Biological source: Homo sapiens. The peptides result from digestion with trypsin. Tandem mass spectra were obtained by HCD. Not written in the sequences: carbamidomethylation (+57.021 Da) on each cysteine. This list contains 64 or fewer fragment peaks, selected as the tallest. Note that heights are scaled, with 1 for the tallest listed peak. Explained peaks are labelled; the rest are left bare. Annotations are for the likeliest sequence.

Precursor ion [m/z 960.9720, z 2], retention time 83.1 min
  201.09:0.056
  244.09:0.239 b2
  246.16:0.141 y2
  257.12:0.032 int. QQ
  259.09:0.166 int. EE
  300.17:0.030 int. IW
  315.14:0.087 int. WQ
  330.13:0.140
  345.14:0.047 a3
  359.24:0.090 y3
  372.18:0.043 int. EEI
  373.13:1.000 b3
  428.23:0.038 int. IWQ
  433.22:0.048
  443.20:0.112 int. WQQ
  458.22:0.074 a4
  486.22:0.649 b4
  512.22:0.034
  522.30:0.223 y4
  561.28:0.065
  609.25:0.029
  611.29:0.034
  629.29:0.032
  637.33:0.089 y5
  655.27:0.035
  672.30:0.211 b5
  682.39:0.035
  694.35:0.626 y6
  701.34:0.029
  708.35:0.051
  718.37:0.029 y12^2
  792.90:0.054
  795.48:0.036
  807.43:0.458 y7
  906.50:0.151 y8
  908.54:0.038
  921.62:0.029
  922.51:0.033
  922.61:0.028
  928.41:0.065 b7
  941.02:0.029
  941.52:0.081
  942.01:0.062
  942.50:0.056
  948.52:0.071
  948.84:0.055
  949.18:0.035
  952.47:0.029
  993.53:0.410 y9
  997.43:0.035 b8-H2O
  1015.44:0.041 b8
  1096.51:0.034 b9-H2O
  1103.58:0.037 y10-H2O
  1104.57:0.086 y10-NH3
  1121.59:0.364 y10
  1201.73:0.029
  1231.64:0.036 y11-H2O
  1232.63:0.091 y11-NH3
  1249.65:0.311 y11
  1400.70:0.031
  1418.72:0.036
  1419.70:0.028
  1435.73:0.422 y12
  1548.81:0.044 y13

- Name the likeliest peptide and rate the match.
  - [Carbamyl]-AEEIWQQSVIGDYLAR (secure)

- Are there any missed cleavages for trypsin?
  Missed sites: 0.

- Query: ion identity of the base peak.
  That's b3 at m/z 373.13, in other words the first 3 residues (AEE), charge 1+.

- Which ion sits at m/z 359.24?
  m/z 359.24, ion y3, the last 3 residues (LAR), charge 1+.